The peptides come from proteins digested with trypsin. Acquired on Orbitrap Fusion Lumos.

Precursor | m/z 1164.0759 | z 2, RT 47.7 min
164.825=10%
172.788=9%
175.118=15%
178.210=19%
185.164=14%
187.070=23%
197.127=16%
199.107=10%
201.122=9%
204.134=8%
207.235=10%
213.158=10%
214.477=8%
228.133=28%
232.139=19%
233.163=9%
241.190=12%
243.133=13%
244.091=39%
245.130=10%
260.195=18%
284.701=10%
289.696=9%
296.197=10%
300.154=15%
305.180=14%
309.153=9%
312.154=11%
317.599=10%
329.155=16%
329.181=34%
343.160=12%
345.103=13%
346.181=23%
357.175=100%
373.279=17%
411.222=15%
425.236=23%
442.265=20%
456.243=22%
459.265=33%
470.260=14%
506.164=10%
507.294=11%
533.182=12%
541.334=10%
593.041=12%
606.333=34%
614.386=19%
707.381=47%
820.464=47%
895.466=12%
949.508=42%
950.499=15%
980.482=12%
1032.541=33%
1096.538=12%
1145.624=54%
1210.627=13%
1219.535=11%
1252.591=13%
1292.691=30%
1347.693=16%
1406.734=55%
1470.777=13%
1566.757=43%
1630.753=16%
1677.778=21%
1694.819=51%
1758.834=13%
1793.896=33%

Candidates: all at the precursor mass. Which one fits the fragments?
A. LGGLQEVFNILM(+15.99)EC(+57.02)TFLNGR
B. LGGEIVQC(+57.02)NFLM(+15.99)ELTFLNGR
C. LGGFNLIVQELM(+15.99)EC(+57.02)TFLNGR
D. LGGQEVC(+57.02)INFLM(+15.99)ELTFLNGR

B
b and y ions matched: 8 for A, 14 for B, 7 for C and 10 for D.

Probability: 0.99
Matched peaks: 175.12 y(1); 228.13 b(3); 232.14 y(2); 244.09 GGE internal; 300.15 GEI internal; 329.16 y(3)-NH3; 329.18 a(4); 346.18 y(3); 357.18 b(4); 442.27 a(5); 459.27 y(4); 470.26 b(5); 606.33 y(5); 707.38 y(6); 820.46 y(7); 949.51 y(8); 1032.54 y(9)-CH4SO; 1096.54 y(9); 1145.62 y(10)-CH4SO; 1292.69 y(11)-CH4SO; 1406.73 y(12)-CH4SO; 1566.76 y(13)-CH4SO; 1630.75 y(13); 1694.82 y(14)-CH4SO; 1758.83 y(14); 1793.90 y(15)-CH4SO